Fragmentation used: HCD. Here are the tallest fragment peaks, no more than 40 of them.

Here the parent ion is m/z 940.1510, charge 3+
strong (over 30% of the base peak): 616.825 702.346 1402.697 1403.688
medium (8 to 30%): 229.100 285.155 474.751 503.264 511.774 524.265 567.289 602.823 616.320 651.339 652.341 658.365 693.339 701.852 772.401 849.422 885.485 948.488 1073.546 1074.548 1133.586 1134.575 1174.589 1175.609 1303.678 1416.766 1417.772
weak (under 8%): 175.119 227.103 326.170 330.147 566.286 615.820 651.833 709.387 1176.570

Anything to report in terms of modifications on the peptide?
Modifications to report: none.

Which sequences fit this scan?
MAHIAPEVVGQVAIPMTGMINGNQAIR (confident)

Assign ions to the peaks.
{"175.119": "y1", "227.103": "internal-PE", "229.100": "internal-PM", "285.155": "internal-VGQ", "326.170": "internal-PEV", "330.147": "internal-PMT", "474.751": "b9²⁺", "503.264": "b10²⁺", "524.265": "b5", "567.289": "b11²⁺", "616.825": "b12²⁺", "652.341": "b13²⁺", "658.365": "y6", "693.339": "y13-NH3²⁺", "701.852": "y13²⁺", "772.401": "y7", "849.422": "b8", "885.485": "y8", "948.488": "b9", "1073.546": "y10", "1074.548": "y10+i", "1133.586": "b11", "1174.589": "y11", "1303.678": "b13", "1402.697": "y13", "1403.688": "y13+i", "1416.766": "b14", "1417.772": "b14+i"}

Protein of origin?
Bcl-2-like protein 15 (BCL2L15, Q5TBC7), residues 123 to 149.

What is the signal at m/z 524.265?
The peak at m/z 524.265 is the ion b5, which here means the first 5 residues (MAHIA), charge 1+.